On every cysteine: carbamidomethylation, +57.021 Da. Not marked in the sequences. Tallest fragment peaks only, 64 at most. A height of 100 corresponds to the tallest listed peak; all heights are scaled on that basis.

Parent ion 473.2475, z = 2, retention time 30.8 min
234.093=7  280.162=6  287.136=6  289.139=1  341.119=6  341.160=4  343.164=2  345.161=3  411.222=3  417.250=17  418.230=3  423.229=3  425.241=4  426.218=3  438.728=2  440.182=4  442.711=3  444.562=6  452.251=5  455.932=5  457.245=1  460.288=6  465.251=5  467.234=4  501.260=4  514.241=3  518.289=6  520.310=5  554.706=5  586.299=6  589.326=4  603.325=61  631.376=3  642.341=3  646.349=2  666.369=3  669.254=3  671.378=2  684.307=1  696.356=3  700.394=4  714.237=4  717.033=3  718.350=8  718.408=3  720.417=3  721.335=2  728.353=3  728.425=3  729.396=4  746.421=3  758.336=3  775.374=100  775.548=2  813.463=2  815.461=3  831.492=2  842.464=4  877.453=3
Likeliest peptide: AVGDWLER
Confidence: fairly high, 90%
Molecular formula: C42H64N12O13 | Precursor error: +9.4 ppm | Backbone bonds with an ion: 4 of 7 | Species: Brucella abortus | Precursor neutral mass: 944.480 Da
Labelled peaks:
| m/z | ion |
|---|---|
| 775.374 | y_6 |
| 603.325 | y_4 |
| 417.250 | y_3 |
| 718.350 | y_5 |
| 586.299 | y_4-NH3 |
| 287.136 | y_2-NH3 |
| 758.336 | y_6-NH3 |
| 343.164 | b_4 |

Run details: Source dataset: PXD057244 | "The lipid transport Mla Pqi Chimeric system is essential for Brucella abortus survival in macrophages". Taxon: Brucella abortus. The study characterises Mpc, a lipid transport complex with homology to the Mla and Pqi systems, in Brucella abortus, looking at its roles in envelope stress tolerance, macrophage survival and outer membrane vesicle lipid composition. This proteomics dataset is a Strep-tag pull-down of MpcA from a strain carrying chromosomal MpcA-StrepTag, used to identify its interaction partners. Sample details: material: cell lysate; extract: Strep-tag affinity pull-down of MpcA (MagStrep XT beads). The digest was prepared with trypsin. The mass spectrometer used for acquisition was timsTOF Pro.